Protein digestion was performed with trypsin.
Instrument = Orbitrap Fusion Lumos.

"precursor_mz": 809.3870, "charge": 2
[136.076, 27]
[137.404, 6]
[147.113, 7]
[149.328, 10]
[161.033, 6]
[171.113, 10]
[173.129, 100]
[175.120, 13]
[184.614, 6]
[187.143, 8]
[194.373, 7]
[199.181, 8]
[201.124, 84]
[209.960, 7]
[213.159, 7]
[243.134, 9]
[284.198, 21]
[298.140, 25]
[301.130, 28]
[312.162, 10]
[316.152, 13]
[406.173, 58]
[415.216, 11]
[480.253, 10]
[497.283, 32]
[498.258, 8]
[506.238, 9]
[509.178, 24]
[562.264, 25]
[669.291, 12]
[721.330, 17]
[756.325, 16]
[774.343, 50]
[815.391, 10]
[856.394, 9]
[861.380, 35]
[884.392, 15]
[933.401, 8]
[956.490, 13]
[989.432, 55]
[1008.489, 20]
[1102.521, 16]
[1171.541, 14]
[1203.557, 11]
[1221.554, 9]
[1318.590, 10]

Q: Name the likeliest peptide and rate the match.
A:
1) TVVDTLGASPDGVHYS, 90%

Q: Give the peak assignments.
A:
ion	m/z
immonium Y	136.076
internal LG	171.113
a2	173.129
b2	201.124
internal VDT-H2O	298.140
internal HY	301.130
internal VDT	316.152
y3	406.173
b4	415.216
b5-H2O	498.258
internal PDGVH	506.238
y5	562.264
y7-H2O	756.325
y7	774.343
y8	861.380
y10	989.432
y11	1102.521
y12	1203.557
y13	1318.590